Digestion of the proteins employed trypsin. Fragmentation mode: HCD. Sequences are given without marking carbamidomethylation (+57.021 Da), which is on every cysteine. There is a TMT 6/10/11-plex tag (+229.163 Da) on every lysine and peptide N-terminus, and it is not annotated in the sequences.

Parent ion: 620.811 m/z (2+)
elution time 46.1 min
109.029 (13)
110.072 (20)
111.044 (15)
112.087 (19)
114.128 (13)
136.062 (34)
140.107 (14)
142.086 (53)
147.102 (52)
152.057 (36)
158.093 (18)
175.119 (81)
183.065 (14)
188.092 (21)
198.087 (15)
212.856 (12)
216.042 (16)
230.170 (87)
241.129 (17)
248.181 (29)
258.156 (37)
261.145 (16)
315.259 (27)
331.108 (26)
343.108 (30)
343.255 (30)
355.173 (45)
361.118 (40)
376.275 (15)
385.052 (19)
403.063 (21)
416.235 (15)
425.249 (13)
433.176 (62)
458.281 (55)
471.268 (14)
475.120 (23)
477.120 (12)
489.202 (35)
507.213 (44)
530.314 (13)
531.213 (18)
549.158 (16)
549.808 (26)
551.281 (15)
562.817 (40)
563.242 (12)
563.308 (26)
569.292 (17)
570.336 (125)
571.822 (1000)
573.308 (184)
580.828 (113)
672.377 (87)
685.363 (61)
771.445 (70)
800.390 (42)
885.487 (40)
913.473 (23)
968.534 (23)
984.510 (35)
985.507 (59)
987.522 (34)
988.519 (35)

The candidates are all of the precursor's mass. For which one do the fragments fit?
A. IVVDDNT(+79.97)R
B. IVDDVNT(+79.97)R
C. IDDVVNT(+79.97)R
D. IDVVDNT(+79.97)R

IDDVVNT(+79.97)R (C). Series b and y, matched ions: 4 for A, 5 for B, 7 for C and 5 for D.

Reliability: 0.99
Fragment assignments: 112.087 is immonium R-NH3 | 158.093 is y1-NH3 | 175.119 is y1 | 230.170 is cleaved tag | 258.156 is y2-H3PO4 | 315.259 is a1 | 343.255 is b1 | 458.281 is b2 | 471.268 is y4-H3PO4 | 570.336 is y5-H3PO4 | 571.822 is precursor-H3PO4++ | 573.308 is b3 | 672.377 is b4 | 685.363 is y6-H3PO4 | 771.445 is b5 | 800.390 is y7-H3PO4 | 885.487 is b6 | 968.534 is b7-H3PO4